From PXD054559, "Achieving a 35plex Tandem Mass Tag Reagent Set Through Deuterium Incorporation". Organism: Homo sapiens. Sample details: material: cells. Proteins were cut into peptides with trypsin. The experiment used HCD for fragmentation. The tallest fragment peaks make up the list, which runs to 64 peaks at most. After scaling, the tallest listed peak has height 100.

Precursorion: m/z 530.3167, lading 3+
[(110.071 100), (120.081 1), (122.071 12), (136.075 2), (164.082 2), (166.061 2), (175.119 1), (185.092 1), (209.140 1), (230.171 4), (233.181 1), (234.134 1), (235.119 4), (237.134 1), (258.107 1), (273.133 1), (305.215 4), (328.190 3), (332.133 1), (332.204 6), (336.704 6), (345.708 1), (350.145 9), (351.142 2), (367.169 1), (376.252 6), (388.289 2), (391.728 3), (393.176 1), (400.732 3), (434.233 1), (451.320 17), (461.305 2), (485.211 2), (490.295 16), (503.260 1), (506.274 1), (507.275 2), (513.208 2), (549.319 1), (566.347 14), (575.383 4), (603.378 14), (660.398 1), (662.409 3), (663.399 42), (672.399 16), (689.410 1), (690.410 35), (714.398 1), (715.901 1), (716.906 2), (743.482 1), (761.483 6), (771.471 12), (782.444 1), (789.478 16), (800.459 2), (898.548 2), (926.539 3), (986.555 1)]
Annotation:
451.32  y1 +K[+304.2071]
566.35  y2 +D
663.40  y3 +P
332.20  y3(2+)
800.46  y4 +H
400.73  y4(2+)
986.56  y6 +SV
376.25  b1 +[+304.2071]-A
490.30  b2 +N
603.38  b3 +I
690.41  b4 +S
789.48  b5 +V
926.54  b6 +H
549.32  y2-17
782.44  y4-18
391.73  y4-18(2+)
672.40  b4-18
771.47  b5-18
575.38  a3
761.48  a5
898.55  a6
209.14  internal-VH-28
235.12  internal-HP
237.13  internal-VH
350.15  internal-HPD
110.07  imm H
305.22  intact tag
Best hit: [+304.2071]-ANISVHPDK[+304.2071]
Confidence: 99%
Chemical formula: C58[13C]14H119N15[15N]4O20; Calculated monoisotopic mass: 1587.9230 Da; Share of listed intensity explained: 83%; Backbone bonds with an ion: 8 of 8; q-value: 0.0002; Protein: General transcription factor 3C polypeptide 5 (GTF3C5, Q9Y5Q8); Organism: Homo sapiens; Precursor neutral mass: 1587.928 Da; Order taken from the database: none